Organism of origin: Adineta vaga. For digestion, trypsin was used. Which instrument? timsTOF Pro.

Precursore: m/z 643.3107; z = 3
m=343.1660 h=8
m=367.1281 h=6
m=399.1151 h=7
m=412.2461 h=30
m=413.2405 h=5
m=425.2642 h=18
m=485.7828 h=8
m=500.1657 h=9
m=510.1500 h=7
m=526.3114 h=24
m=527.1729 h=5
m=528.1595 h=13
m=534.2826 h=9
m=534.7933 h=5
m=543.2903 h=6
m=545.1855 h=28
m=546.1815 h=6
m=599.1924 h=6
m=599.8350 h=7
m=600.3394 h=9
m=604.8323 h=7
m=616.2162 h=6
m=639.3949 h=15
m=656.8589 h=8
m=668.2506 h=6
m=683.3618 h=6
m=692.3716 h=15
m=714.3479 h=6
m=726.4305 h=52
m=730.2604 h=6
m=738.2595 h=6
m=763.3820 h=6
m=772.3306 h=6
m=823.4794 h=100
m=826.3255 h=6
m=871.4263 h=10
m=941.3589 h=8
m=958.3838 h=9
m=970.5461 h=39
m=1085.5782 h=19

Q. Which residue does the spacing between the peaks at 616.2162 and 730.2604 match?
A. They sit 114.0442 apart, and that matches asparagine (N) (residue mass 114.0429).

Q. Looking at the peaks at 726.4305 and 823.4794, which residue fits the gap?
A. Peak-to-peak difference 97.0489; matches proline (P), residue mass 97.0528.

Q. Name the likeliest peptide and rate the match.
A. ADDNEANLDFPSITHIR (prob. 99%)

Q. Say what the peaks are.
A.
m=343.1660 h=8 [n/a]
m=367.1281 h=6 [n/a]
m=399.1151 h=7 [b4-NH3]
m=412.2461 h=30 [y7++]
m=413.2405 h=5 [n/a]
m=425.2642 h=18 [y3]
m=485.7828 h=8 [y8++]
m=500.1657 h=9 [n/a]
m=510.1500 h=7 [n/a]
m=526.3114 h=24 [y4]
m=527.1729 h=5 [b5-H2O]
m=528.1595 h=13 [b5-NH3]
m=534.2826 h=9 [y9-H2O++]
m=534.7933 h=5 [n/a]
m=543.2903 h=6 [y9++]
m=545.1855 h=28 [b5]
m=546.1815 h=6 [n/a]
m=599.1924 h=6 [b6-NH3]
m=599.8350 h=7 [y10++]
m=600.3394 h=9 [y10++ isotope]
m=604.8323 h=7 [n/a]
m=616.2162 h=6 [b6]
m=639.3949 h=15 [y5]
m=656.8589 h=8 [y11++]
m=668.2506 h=6 [n/a]
m=683.3618 h=6 [y12-H2O++]
m=692.3716 h=15 [y12++]
m=714.3479 h=6 [n/a]
m=726.4305 h=52 [y6]
m=730.2604 h=6 [b7]
m=738.2595 h=6 [n/a]
m=763.3820 h=6 [n/a]
m=772.3306 h=6 [n/a]
m=823.4794 h=100 [y7]
m=826.3255 h=6 [b8-NH3]
m=871.4263 h=10 [y15++]
m=941.3589 h=8 [b9-NH3]
m=958.3838 h=9 [b9]
m=970.5461 h=39 [y8]
m=1085.5782 h=19 [y9]

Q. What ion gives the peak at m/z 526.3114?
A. You are looking at y4 at m/z 526.3114, which corresponds to the last 4 residues (THIR), charge 1+.

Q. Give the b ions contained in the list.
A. b5, b6, b7 and b9.

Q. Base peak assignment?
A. For m/z 823.4794, the assignment is y7: the last 7 residues (PSITHIR), charge 1+.